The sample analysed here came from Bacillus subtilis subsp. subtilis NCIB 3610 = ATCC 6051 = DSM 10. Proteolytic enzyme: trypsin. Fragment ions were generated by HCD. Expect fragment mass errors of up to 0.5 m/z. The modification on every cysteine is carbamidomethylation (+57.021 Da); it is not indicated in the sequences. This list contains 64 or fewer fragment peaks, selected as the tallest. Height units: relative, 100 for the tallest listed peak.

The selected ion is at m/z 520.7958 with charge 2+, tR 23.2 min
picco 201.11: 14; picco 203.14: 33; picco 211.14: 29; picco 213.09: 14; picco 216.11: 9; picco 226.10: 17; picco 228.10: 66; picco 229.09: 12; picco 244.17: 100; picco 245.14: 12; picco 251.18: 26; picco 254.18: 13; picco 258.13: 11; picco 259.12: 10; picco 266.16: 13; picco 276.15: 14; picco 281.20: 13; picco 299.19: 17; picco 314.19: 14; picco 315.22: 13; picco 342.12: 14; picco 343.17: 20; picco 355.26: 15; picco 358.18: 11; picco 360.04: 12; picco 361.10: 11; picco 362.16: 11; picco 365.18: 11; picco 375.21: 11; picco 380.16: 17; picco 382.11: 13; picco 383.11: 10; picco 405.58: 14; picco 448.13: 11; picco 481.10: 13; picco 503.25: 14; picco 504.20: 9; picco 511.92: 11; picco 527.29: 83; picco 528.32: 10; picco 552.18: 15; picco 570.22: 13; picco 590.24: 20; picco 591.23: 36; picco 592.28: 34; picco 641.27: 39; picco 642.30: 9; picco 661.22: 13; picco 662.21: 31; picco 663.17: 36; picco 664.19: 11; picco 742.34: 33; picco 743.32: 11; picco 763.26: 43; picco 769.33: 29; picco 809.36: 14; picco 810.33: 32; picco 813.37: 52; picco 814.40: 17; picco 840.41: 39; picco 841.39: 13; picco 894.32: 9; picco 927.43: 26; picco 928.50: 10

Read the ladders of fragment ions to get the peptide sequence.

From precursor m/z 520.7958 and charge 2+, the neutral mass comes to 1039.577 Da.

y ladder (C-terminus first), start = water + proton (19.018):
y2 244.17: +225.15 = possibly K/Q + P (order not shown)
y3 343.17: +99.00 = V
y5 527.29: +184.12 = possibly A + L/I, or P + S (order not shown)
y6 641.27: +113.98 = N
y7 742.34: +101.07 = T
y8 813.37: +71.03 = A
y9 927.43: +114.06 = N
Step from the last y ion to MH+: 113.15 = L/I

Here is the b series, read from the N-terminus and starting from a proton (1.007):
b2 228.10: +227.09 = possibly A + R, or K/Q + V, or L/I + N (order not shown)
b3 299.19: +71.09 = A
b ion 894.32: +595.13 = an open gap
Beyond the last b ion, up to the whole peptide (MH+, less water): 128.25 = K/Q

Across the two ladders, b 894.32 to the complement of y 244.17: 96.90 = P

Reading, N- to C-terminus: LNATN<gap 184.12>VP(K/Q) (unresolved stretches are given as masses). Any L could be I.

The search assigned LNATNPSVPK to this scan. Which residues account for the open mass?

184.12 Da is PS, whose residues add up to 184.085.
Its calculated mass is 1039.566 Da, and the precursor gives 1039.577.

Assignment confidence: 90%
Peak annotations: 244.17 [y2] | 343.17 [y3] | 527.29 [y5] | 641.27 [y6] | 742.34 [y7] | 813.37 [y8] | 927.43 [y9] | 228.10 [b2] | 299.19 [b3] | 894.32 [b9] | 226.10 [y2-H2O] | 211.14 [b2-NH3] | 281.20 [b3-H2O] | 382.11 [b4-H2O] | 511.92 [p-H2O(2+)] | 528.32 [y5 iso1] | 642.30 [y6 iso1] | 743.32 [y7 iso1] | 814.40 [y8 iso1] | 928.50 [y9 iso1]